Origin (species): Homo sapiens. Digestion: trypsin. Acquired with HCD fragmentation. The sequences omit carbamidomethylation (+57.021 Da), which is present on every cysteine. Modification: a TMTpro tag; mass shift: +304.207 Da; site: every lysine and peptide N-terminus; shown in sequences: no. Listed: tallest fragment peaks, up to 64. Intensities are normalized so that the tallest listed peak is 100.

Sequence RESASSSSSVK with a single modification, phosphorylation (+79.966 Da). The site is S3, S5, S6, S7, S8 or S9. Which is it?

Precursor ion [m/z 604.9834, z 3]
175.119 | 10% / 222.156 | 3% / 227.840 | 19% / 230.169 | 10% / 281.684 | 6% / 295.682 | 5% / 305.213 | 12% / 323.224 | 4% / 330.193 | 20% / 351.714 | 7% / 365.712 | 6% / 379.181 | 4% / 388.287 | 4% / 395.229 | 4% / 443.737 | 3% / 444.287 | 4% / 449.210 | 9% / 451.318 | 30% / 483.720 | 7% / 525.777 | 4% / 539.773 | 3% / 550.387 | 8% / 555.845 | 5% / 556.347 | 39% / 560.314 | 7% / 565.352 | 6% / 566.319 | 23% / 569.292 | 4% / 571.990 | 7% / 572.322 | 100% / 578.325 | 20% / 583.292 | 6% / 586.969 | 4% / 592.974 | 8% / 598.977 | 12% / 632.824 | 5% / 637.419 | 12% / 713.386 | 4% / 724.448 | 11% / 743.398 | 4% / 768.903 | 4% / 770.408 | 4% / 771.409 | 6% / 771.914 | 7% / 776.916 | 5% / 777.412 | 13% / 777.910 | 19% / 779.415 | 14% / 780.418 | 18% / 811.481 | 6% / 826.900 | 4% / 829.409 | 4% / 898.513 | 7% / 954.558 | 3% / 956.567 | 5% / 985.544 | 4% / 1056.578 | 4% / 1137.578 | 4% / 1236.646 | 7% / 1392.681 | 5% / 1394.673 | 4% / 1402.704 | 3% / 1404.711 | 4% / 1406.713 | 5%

Putting the modification on S3 matches b3^2 at 379.181, y7 at 985.544 and y8 at 1056.578; putting it on S5 does not. b3^2 at 379.181, y6 at 898.513 and y7 at 985.544 can be explained by S3 but not by S6. The evidence from y5 at 811.481, y6 at 898.513 and y7 at 985.544 fits S3 and not S7. The modified residue is S3: RES(+79.97)ASSSSSVK.

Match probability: 0.99
Annotated peaks:
mz,ion
295.682,b2^2
305.213,intact tag
330.193,b3-98^2
365.712,b4-98^2
379.181,b3^2
449.210,b5-18^2
451.318,y1
539.773,b8-98^2
550.387,y2
572.322,prec-98^3
583.292,b9-98^2
598.977,prec-18^3
632.824,b10-98^2
637.419,y3
724.448,y4
811.481,y5
898.513,y6
985.544,y7
1056.578,y8